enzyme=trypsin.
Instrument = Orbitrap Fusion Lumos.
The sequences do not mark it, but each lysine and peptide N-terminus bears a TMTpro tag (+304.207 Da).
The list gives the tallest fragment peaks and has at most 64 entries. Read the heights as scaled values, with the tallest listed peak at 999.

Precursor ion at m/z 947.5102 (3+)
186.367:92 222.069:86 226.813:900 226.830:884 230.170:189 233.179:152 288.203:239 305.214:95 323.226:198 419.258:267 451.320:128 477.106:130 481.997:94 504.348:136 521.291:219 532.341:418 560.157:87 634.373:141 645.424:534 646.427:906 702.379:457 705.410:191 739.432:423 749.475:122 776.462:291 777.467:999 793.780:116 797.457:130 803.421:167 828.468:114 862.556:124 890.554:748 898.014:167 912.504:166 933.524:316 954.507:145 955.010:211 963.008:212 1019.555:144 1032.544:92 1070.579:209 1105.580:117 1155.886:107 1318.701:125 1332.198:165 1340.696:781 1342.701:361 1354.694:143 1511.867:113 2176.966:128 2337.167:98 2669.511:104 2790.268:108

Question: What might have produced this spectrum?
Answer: TDLALDEWDKEITPSTELR (high, 99%)

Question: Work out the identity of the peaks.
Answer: y2 288.203, y6 702.379, y7 803.421, y10^2+ 739.432, y13^2+ 954.507, b2 521.291, b3 634.373, b4 705.410, b6 933.524, b11^2+ 963.008, b12^2+ 1019.555, cleaved tag 305.214, y13^2+ isotope 955.010